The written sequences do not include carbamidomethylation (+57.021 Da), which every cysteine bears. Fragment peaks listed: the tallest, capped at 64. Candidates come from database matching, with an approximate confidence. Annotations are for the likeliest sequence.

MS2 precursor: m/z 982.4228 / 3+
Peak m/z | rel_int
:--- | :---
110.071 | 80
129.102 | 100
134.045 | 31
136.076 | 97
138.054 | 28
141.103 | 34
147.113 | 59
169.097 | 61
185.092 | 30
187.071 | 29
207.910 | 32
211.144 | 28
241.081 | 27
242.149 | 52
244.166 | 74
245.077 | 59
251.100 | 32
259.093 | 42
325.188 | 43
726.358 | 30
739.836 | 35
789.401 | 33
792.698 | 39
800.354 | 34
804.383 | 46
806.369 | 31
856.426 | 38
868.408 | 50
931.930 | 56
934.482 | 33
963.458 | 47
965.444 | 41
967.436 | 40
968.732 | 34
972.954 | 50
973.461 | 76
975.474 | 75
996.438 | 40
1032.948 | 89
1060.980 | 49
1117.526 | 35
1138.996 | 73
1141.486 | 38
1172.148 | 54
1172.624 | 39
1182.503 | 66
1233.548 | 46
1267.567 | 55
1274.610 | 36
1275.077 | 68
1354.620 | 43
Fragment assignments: 147.113 -> y1; 244.166 -> y2; 789.401 -> y7; 975.474 -> y8; 1267.567 -> y10; 1354.620 -> y11; 1032.948 -> y17^2; 1138.996 -> y19^2; 1182.503 -> y20^2; 251.100 -> b2; 1141.486 -> b10; 129.102 -> y1-H2O; 110.071 -> immonium H; 136.076 -> immonium Y
Assignment: YSPAYSPDPYYASESEYWTYHGSPK (confidence 90%)
Modifications: none
Protein's organism: Mus musculus
Residues whose order the peaks leave open: Y1-S2, P3-Y5, P7-D8, P9-Y10, Y11-E14, E16-Y17, T19-S23

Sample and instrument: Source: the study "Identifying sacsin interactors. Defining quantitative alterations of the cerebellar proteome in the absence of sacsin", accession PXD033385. Organisms in this study: Homo sapiens and Mus musculus. Mouse cerebellum lysed in 8 M urea, in-solution trypsin digestion, label-free nLC-ESI-MS/MS on Orbitrap Exploris 480; sacsin immunoprecipitation eluates from differentiated SH-SY5Y cells analysed on Q Exactive HF. Experimental condition: strain: C57BL/6; material: cerebellum; genotype: wild type; extract: whole tissue lysate (8 M urea); method: Orbitrap Exploris 480. The digestion used trypsin. The spectra were recorded with HCD fragmentation.